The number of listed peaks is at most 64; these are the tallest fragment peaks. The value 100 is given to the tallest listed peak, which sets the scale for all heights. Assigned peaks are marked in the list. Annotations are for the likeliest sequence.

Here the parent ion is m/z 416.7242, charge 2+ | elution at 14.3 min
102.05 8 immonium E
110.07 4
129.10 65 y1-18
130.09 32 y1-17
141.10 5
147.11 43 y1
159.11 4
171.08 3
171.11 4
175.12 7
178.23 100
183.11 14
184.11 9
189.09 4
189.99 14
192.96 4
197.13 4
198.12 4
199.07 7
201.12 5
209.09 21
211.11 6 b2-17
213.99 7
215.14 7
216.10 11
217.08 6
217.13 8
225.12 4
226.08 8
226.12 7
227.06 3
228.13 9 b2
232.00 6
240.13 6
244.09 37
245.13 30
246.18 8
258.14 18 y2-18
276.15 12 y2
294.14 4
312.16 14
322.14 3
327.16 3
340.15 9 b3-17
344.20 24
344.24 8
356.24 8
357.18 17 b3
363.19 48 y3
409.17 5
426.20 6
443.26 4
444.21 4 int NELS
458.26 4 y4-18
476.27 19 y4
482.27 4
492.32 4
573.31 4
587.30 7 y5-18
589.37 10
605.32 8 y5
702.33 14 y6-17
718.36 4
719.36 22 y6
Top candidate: INELSEK (99%)
Mods: none
Chemical formula: C35H61N9O14
Calculated monoisotopic mass: 831.4338 Da
Bonds covered: 6 of 6
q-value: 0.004
Order not fixed by the main ion series: none

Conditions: Sampled organism(s): Arabidopsis thaliana. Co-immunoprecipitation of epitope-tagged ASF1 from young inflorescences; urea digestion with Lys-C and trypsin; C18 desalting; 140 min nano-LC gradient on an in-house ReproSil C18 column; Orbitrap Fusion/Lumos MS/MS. The sample: strain: Col-0; method: IP-MS, 140 min gradient, Orbitrap. Protease: trypsin. Fragmentation used: HCD.